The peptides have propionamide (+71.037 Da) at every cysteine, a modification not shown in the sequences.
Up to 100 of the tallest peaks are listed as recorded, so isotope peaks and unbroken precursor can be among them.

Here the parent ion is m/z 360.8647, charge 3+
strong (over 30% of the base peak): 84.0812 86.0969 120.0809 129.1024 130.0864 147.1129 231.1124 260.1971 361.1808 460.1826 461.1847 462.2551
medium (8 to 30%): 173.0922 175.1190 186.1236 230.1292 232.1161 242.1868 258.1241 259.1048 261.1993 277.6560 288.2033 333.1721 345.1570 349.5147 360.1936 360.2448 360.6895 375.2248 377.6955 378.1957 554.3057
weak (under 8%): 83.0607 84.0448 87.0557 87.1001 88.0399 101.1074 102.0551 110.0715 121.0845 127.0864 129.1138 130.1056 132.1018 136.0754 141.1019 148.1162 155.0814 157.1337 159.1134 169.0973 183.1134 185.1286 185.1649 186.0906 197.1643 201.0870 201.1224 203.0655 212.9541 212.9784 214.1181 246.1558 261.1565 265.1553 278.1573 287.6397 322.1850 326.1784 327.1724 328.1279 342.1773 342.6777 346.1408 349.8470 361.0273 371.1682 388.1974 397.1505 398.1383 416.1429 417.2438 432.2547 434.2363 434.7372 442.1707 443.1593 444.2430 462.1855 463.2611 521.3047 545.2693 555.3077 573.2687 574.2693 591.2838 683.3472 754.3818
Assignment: NVIAEHEIR - near certain, 99%
Chemical formula: C46H77N15O15
Explained intensity: 21%
Backbone bonds with an ion: 7 of 8
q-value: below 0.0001
Protein: Ankyrin repeat and SAM domain-containing protein 1A (ANKS1A, A0A3Q1MSQ6)
Residues: 1024-1032
Residues the ladder does not order: N1-V2
Peak labels:
imm(E-H2O) 84.04
imm(L/I) 86.10
a(1) 87.06
imm(L/I) isotope 87.10
imm(E) 102.06
imm(H) 110.07
imm(R) 129.11
y(1) 175.12
a(2) 186.12
b(2) 214.12
y(4)^2 277.66
y(4)^2 isotope 278.16
y(2) 288.20
y(5)-H2O^2 333.17
y(5)^2 342.18
y(5)^2 isotope 342.68
y(6)^2 377.70
y(6)^2 isotope 378.20
y(3) 417.24
y(7)^2 434.24
y(7)^2 isotope 434.74
y(4) 554.31
y(4) isotope 555.31
y(5) 683.35
y(6) 754.38

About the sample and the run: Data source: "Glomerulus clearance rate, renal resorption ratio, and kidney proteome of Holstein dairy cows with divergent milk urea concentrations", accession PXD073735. Sample: Bos taurus. Conditions of this sample: strain: German Holstein; material: kidney cortex and medulla; medium: total mixed ration, 15% crude protein. For digestion, trypsin was used. Measured on Q Exactive HF.